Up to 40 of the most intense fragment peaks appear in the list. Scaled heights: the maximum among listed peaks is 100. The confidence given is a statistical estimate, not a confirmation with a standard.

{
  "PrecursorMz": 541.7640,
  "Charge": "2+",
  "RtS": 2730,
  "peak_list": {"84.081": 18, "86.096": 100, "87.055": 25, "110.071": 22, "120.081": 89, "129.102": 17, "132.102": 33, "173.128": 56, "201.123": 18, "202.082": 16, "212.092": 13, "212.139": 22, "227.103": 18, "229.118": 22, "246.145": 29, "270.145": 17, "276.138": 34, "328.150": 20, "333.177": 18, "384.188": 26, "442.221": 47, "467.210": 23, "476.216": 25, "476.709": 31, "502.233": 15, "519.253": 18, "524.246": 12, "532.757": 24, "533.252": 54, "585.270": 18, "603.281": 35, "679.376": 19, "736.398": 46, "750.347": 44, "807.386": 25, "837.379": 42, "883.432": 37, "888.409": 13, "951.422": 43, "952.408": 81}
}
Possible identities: {"KM[Oxidation]PETFSNL": "99%"}
Modifications: oxidation on M2 | Molecular formula: C47H75N11O16S | Calculated monoisotopic mass: 1081.5114 Da | Mass error: +1.9 ppm | Bonds covered: 6 of 8 | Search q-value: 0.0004
What each peak is: imm(K-NH3) = 84.08 | imm(L/I) = 86.10 | imm(N) = 87.06 | imm(F) = 120.08 | y1 = 132.10 | int SN = 202.08 | b2-CH4SO = 212.14 | int PE = 227.10 | y2-NH3 = 229.12 | y2 = 246.15 | b2 = 276.14 | int PET = 328.15 | y3 = 333.18 | b8-H2O++ = 467.21 | b8++ = 476.22 | b4 = 502.23 | parent-H2O++ = 532.76 | parent-NH3++ = 533.25 | b5-H2O = 585.27 | b5 = 603.28 | b6 = 750.35 | y7 = 807.39 | b7 = 837.38 | b8 = 951.42
Probable second peptide in the scan: SLM[Oxidation]GPVVHEV/2 at m/z 542.28, with b2 = 201.12 | y3 = 384.19 | y6 = 679.38 | y7 = 736.40 | y8 = 883.43

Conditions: Organism(s): Homo sapiens. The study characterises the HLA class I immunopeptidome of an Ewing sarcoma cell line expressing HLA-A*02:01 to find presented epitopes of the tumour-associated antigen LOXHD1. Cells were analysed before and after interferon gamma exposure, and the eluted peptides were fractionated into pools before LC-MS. Recorded for this sample: run type: fraction series; strain: SK-N-MC expressing HLA-A*02:01; material: cells; health: Ewing sarcoma; treatment: interferon gamma; dose: 100 IU/mL; time: 24 h; extract: HLA class I peptides (bb7.2 immunoprecipitation); fraction: 10. Protease digestion: not performed. Precursors were fragmented using HCD; instrument: Orbitrap Fusion.